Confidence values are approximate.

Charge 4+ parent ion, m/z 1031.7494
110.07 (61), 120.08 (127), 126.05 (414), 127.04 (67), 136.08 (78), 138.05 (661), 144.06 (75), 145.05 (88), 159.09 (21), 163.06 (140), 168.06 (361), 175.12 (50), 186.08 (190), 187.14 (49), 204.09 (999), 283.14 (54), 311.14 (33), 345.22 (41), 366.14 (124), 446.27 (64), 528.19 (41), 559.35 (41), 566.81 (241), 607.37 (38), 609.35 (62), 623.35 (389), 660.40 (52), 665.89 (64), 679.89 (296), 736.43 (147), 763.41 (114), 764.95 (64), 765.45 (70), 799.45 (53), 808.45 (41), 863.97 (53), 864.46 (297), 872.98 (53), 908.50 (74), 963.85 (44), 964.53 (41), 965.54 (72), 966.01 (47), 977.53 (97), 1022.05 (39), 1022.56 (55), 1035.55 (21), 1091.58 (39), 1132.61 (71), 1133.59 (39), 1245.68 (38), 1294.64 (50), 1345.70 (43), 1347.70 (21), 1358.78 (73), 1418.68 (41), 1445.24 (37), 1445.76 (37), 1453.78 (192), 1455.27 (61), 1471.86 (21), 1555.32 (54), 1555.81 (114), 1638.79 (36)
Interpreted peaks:
mz,ion
175.12,y1
345.22,y3
446.27,y4
559.35,y5
660.40,y6
763.41,y7
864.46,y8
977.53,y9
1091.58,y10
607.37,b5
1132.61,b10
566.81,b10^2
1245.68,b11
623.35,b11^2
1358.78,b12
679.89,b12^2
1471.86,b13
736.43,b13^2
764.95,b14^2
808.45,b15^2
872.98,b16^2
908.50,b17^2
965.54,b18^2
1022.05,b19^2
1418.68,y14-NH3
799.45,b15-H2O^2
863.97,b16-H2O^2
138.05,HexNAc fragment oxonium
144.06,HexNAc fragment oxonium
168.06,HexNAc-2H2O oxonium
186.08,HexNAc-H2O oxonium
204.09,HexNAc oxonium
366.14,HexHexNAc oxonium
528.19,Hex2HexNAc oxonium
1453.78,Y0^2
1555.32,Y1^2
110.07,immonium H
765.45,b14^2 iso1
1022.56,b19^2 iso1
1555.81,Y1^2 iso1
Best candidate: LSLHRPALEDLLLGSEAN[Glycan:HexNAc2Hex5]LTCTLTGLR picked at isotope +1
Confidence in the match: probable
Alternatives: none in contention
Matched intensity: 77%
Backbone bonds with an ion: 17 of 26
Observed mass: 4122.968 Da (M+1 peak)
Order taken from the database: L1-R5, P6-D10, G25-L26

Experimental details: Organisms in this study: Mycobacterium tuberculosis and Homo sapiens. Proteomic survey of sputum and blood plasma from people with active tuberculosis, latent tuberculosis and healthy individuals, aiming to find biomarkers that distinguish infection outcomes. Conditions of this sample: extract: FASP tryptic digest. Enzymatic digestion was performed using trypsin. The mass spectrometer used was Q Exactive, with HCD as the fragmentation method.